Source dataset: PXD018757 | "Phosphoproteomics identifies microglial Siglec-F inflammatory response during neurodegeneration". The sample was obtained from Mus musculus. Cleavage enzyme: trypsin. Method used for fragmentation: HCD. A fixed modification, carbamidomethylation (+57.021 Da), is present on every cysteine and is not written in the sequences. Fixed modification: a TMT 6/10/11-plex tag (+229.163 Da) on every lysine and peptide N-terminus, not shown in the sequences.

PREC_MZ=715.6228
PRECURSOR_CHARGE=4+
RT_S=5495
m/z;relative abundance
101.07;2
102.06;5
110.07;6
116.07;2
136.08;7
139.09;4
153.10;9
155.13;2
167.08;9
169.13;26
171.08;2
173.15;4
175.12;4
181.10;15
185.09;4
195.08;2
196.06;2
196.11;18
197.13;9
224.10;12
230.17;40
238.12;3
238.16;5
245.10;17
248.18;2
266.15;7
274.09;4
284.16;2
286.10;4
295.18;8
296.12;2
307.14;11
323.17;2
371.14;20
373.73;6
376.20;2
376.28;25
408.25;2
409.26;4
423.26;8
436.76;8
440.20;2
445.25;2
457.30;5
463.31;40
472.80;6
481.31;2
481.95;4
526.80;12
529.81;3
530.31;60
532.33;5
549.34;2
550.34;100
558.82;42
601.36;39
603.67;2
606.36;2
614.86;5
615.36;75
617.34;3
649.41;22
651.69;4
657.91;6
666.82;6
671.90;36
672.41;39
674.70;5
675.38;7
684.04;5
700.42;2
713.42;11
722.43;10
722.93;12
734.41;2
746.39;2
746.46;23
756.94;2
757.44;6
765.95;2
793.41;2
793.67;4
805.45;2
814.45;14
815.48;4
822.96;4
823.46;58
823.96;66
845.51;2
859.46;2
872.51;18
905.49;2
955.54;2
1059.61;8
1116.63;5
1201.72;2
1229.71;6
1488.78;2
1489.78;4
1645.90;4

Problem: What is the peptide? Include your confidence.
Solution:
  EKEVDGLLTSDPM(+15.99)GS(+79.97)PVSSK (confidence 0.99)

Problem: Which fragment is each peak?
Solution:
- 376.28: y1
- 463.31: y2
- 550.34: y3
- 649.41: y4
- 746.46: y5
- 373.73: y5^2
- 845.51: b3
- 423.26: b3^2
- 472.80: b4^2
- 1059.61: b5
- 530.31: b5^2
- 1116.63: b6
- 558.82: b6^2
- 1229.71: b7
- 615.36: b7^2
- 671.90: b8^2
- 722.43: b9^2
- 765.95: b10^2
- 1645.90: b11
- 823.46: b11^2
- 532.33: y3-18
- 815.48: y6-98
- 408.25: y6-98^2
- 872.51: y7-98
- 436.76: y7-98^2
- 606.36: b7-18^2
- 713.42: b9-18^2
- 756.94: b10-18^2
- 814.45: b11-18^2
- 1201.72: a7
- 169.13: int. PV-28
- 197.13: int. PV
- 245.10: int. PM(+15.99)
- 266.15: int. PVS-18
- 284.16: int. PVS
- 102.06: imm. E
- 230.17: intact tag
- 672.41: b8^2 M+1
- 722.93: b9^2 M+1
- 823.96: b11^2 M+1

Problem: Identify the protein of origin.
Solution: Ataxin-2-like protein (Atxn2l, Q7TQH0), residues 583 to 602.

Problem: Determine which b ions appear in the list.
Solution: b3, b4, b5, b6, b7, b8, b9, b10 and b11.

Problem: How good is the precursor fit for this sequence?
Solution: Theory gives m/z 715.6221; the error is then +1.0 ppm.

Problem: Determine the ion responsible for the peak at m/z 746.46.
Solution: Ion: y5. m/z: 746.46. Corresponds to the last 5 residues (PVSSK), charge 1+.